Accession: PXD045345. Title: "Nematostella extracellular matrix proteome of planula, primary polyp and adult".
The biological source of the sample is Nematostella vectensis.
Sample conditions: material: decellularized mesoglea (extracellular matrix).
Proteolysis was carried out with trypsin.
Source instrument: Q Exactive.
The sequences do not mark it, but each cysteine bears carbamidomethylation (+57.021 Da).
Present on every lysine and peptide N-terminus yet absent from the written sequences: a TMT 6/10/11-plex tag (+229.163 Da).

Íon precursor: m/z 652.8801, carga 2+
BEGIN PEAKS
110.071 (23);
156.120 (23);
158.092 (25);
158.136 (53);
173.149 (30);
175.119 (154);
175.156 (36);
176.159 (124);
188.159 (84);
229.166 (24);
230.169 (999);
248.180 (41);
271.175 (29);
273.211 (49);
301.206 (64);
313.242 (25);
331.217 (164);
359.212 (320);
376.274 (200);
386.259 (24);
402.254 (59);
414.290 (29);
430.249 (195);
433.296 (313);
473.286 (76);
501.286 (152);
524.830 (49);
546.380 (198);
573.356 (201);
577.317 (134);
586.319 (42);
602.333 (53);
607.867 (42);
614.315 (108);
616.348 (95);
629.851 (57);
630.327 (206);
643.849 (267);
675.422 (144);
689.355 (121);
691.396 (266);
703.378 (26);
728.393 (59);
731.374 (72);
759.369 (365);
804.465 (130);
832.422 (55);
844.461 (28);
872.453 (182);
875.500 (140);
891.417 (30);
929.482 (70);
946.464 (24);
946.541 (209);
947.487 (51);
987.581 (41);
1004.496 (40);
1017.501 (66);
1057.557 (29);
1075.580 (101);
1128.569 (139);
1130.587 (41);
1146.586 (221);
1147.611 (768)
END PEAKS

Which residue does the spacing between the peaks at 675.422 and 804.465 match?
Taking the difference yields 129.043, in agreement with glutamate (E), residue mass 129.043.

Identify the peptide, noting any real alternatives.
1. EAAEEIGK [secure, 99%]

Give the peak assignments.
230.169 = cleaved tag; 331.217 = a1; 359.212 = b1; 376.274 = y1; 402.254 = a2; 430.249 = b2; 433.296 = y2; 473.286 = a3; 501.286 = b3; 546.380 = y3; 602.333 = a4; 630.327 = b4; 675.422 = y4; 731.374 = a5; 759.369 = b5; 804.465 = y5; 844.461 = a6; 872.453 = b6; 875.500 = y6; 929.482 = b7; 946.541 = y7